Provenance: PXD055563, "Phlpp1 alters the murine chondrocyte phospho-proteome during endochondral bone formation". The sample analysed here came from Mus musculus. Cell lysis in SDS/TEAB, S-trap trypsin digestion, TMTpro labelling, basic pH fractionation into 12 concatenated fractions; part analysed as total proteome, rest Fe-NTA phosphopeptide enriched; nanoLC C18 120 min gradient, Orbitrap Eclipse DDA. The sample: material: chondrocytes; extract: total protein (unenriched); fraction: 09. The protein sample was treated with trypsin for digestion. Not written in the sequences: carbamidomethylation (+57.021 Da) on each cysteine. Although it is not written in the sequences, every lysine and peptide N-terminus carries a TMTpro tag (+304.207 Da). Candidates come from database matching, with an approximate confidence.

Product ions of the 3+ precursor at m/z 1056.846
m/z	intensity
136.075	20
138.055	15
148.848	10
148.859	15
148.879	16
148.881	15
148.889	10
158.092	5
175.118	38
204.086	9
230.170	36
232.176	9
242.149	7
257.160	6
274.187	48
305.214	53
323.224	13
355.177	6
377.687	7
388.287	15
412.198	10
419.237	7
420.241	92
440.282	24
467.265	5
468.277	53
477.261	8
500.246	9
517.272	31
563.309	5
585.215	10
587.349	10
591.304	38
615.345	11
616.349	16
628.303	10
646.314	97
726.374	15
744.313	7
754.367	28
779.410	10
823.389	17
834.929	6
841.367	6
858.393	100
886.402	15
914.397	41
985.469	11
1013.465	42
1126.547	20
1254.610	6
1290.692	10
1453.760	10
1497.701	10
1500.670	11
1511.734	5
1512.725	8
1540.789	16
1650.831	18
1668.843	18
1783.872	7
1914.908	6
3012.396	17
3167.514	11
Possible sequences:
* N[Deamidated]GNYCVLQMDQSYKPDENEVR (secure)
Elemental formula: C122[13C]14H212N32[15N]4O46S2; Matched intensity: 70%; Backbone bonds with an ion: 18 of 20; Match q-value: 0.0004; Species: Mus musculus
Peaks accounted for: 858.393 = y7+; 646.314 = y5+; 420.241 = b1+; 305.214 = cleaved tag; 274.187 = y2+; 1013.465 = b6+; 914.397 = b5+; 175.118 = y1+; 591.304 = b3+; 517.272 = y4+; 754.367 = b4+; 1126.547 = b7+; 136.075 = Imm-Y; 1668.843 = y11+; 1650.831 = y11-H2O+; 1540.789 = y10+; 886.402 = a5+; 726.374 = a4+; 1500.670 = b10+; 985.469 = a6+; 628.303 = y5-H2O+; 585.215 = int(PDENE); 1497.701 = b20++; 1453.760 = y9+; 1290.692 = y8+; 500.246 = y4-NH3+; 477.261 = b2+; 744.313 = y6-NH3+; 242.149 = int(LQ); 1783.872 = y12+; 1254.610 = b8+; 257.160 = y2-NH3+; 834.929 = y11++; 841.367 = y7-NH3+; 1914.908 = y13+; 563.309 = a3+; 158.092 = y1-NH3+